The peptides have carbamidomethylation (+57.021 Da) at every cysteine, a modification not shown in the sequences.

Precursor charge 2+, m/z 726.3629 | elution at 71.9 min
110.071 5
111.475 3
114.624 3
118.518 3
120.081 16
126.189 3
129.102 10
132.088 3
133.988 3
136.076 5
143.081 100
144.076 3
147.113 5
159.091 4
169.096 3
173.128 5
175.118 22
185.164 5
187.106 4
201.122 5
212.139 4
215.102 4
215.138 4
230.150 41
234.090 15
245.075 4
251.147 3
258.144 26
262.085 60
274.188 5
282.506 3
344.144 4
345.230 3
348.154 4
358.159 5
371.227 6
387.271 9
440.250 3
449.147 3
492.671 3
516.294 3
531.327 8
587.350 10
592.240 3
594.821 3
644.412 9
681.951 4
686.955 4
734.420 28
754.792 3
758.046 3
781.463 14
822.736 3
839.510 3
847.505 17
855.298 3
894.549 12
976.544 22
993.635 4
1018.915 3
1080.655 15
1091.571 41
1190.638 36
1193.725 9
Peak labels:
ion	m/z
y1 +R	175.118
y2 +V	274.188
y3 +I	387.271
y5 +AE	587.350
y6 +F	734.420
y7 +L	847.505
y8 +E	976.544
y9 +D	1091.571
y10 +V	1190.638
b2 +[Carbamyl]-SM	262.085
a2	234.090
internal VD-CO	187.106
internal VD	215.102
internal DE	245.075
internal VDE	344.144
internal FAE	348.154
internal DEL	358.159
Imm-F	120.081
Suggested sequence: [Carbamyl]-SMVDELFAEIVR
Match confidence: very strong, 99%
Formula: C63H102N16O21S | Share of listed intensity explained: 45% | Bonds covered: 9 of 11 | Observed mass: 1450.711 Da

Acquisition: The sample analysed here came from Homo sapiens. Recorded for this sample: clinical group: histologically normal; time: fetal; material: brain; extract: SDS-PAGE gel protein fractionation; method: gel fractionation, LTQ Orbitrap Velos; fraction: 25. Proteolysis: trypsin. The data were collected using HCD fragmentation.